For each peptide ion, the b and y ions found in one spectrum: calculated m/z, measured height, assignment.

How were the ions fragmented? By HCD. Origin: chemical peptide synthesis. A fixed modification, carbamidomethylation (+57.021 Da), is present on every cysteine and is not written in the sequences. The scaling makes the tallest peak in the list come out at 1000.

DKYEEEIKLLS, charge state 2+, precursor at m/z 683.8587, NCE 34
106.050[198] y1,
219.134[438] y2,
244.129[1000] b2,
332.218[31] y3,
407.193[312] b3,
460.313[406] y4,
536.235[125] b4,
573.397[94] y5,
574.795[427] b9^2,
626.345[104] y10^2,
631.337[177] b10^2,
702.440[83] y6,
794.320[208] b6,
831.482[73] y7,
907.404[500] b7,
960.525[94] y8,
1035.499[292] b8,
1123.588[135] y9,
1148.583[146] b9

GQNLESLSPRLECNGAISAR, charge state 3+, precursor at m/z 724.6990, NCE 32
175.119[50] y1,
186.087[360] b2,
300.130[230] b3,
333.188[30] y3,
413.214[80] b4,
446.272[20] y4,
542.257[20] b5,
574.331[30] y6,
672.346[240] y12^2,
688.374[30] y7,
715.862[440] y13^2,
772.404[290] y14^2,
815.920[880] y15^2,
848.404[70] y8,
863.912[20] b16^2,
880.441[1000] y16^2,
920.455[10] b17^2,
936.983[310] y17^2,
977.447[50] y9,
994.005[500] y18^2,
999.489[20] b19^2,
1090.531[30] y10

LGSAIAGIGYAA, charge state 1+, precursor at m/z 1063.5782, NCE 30
161.092[91] y2,
171.113[91] b2,
329.182[750] b4,
381.177[170] y4,
442.266[227] b5,
494.261[102] y5,
513.303[307] b6,
551.282[102] y6,
570.325[1000] b7,
622.320[227] y7,
683.409[250] b8,
735.404[91] y8,
740.430[148] b9,
903.493[136] b10

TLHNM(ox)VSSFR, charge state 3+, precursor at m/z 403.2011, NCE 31
175.119[250] y1,
215.139[50] b2,
233.624[20] b4^2,
307.142[80] b5^2,
322.187[100] y2,
352.198[90] b3,
409.219[420] y3,
466.241[250] b4,
496.251[1000] y4,
595.320[140] y5,
613.276[180] b5,
712.345[10] b6,
856.398[30] y7